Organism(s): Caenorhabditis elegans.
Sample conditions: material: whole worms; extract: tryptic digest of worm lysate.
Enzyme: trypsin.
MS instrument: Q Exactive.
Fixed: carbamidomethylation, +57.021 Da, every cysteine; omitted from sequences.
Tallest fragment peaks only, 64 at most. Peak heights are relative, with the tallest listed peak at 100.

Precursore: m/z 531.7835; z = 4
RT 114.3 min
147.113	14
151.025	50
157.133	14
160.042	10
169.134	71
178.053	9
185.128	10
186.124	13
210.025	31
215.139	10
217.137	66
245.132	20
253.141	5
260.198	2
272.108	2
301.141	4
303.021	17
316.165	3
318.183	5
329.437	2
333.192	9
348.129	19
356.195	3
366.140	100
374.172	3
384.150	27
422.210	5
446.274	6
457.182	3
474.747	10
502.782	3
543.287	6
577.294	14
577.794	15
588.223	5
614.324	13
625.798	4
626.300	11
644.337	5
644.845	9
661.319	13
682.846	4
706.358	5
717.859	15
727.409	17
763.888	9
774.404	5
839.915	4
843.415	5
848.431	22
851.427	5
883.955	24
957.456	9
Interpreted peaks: {"y1 +K": 147.113, "y2 +W": 333.192, "y3 +L": 446.274, "y5 +ME": 706.358, "y6 +H": 843.415, "y6(2+)": 422.210, "y7 +N": 957.456, "y9(2+) +PV": 577.294, "y14(2+)": 848.431, "y15(2+) +A": 883.955, "b2 +LM": 245.132, "b15(2+)": 839.915, "y2-17": 316.165, "y10-18(2+)": 625.798, "y10-17(2+)": 626.300, "a2": 217.137, "int(MEL)": 374.172, "y9(2+) 13C": 577.794}
Proposed peptide: LMLAGITRDPVNHMELWK
Conf.: 0.99
Mods: none; Calculated mass: 2123.1020 Da; Error: +1.4 ppm; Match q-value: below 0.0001; Protein match: RNA polymerase II transcription factor SIII p18 subunit (elb-1, G5ECR7); Residues: 32-49; Measured neutral mass: 2123.105 Da; Residues the ladder does not order: L1-M2, G5-D9, P10-V11, M14-E15